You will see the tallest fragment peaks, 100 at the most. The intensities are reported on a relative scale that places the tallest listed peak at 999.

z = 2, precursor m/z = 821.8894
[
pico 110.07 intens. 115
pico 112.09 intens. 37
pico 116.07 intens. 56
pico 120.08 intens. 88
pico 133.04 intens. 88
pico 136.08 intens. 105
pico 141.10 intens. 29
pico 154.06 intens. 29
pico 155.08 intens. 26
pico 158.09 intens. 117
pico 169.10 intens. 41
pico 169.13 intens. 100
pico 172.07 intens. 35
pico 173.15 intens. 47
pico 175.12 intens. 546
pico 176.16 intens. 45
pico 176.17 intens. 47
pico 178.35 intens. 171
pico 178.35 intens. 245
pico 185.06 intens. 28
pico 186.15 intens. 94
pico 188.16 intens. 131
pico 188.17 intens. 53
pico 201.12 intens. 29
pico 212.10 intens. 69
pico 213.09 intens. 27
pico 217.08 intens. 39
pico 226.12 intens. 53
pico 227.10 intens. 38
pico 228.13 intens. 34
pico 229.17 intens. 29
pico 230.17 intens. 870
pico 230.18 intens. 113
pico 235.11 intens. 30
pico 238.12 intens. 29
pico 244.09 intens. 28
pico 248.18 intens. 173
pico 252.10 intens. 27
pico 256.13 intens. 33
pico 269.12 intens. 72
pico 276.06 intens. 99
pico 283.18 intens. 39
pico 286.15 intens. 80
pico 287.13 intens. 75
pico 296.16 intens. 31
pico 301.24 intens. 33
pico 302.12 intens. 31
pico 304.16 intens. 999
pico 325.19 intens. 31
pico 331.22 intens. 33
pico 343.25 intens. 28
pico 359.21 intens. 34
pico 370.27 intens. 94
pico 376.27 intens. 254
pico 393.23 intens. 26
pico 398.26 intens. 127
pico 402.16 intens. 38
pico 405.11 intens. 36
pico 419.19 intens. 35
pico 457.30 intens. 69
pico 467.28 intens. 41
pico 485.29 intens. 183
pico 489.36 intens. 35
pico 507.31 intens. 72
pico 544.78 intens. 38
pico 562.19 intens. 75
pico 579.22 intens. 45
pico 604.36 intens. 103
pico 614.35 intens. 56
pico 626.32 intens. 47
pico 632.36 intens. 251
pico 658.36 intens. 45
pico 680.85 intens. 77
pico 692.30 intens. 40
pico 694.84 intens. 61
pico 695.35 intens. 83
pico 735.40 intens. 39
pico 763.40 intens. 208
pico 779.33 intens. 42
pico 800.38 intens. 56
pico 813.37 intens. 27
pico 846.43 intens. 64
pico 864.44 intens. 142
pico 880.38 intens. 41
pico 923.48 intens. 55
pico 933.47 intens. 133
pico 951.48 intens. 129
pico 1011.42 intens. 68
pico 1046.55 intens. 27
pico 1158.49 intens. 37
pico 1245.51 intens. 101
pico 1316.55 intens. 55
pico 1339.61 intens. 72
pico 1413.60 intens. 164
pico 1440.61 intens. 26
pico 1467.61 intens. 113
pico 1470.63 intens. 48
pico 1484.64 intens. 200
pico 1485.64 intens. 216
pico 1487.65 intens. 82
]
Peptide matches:
1) (tmt)-PASFMTSIC(cam)DER 99%
Monoisotopic mass: 1641.7694 Da; Error: -3.1 ppm; Share of listed intensity explained: 57%; Backbone bonds with an ion: 11 of 11; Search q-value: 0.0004; Stretches of unproven order: none
Marked peaks: y1 175.12; y2 304.16; y3 419.19; y4 579.22; y5 692.30; y6 779.33; y7 880.38; y8 1011.42; y9 1158.49; y10 1245.51; y11 1316.55; b2 398.26; b3 485.29; b4 632.36; b5 763.40; b6 864.44; b7 951.48; b10 1339.61; y1-NH3 158.09; y2-H2O 286.15; y2-NH3 287.13; y3-NH3 402.16; y4-NH3 562.19; b3-H2O 467.28; b4-H2O 614.35; b6-H2O 846.43; b7-H2O 933.47; b8-H2O 1046.55; a2 370.27; a3 457.30; a4 604.36; a5 735.40; a7 923.48; precursor-NH3^2+ 813.37; int. SI 201.12; int. SF 235.11; int. C(cam)D 276.06; int. C(cam)DE 405.11; R-NH3 immonium 112.09; F immonium 120.08; C(cam) immonium 133.04; intact tag 230.17

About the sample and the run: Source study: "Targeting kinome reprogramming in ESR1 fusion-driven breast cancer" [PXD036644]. The study's record names Homo sapiens and Mus musculus. Recorded for this sample: material: patient-derived xenograft tumor; clinical group: ER-positive breast cancer; fraction: 04. The digesting enzyme was trypsin. Instrument = LTQ Orbitrap; fragmentation = HCD.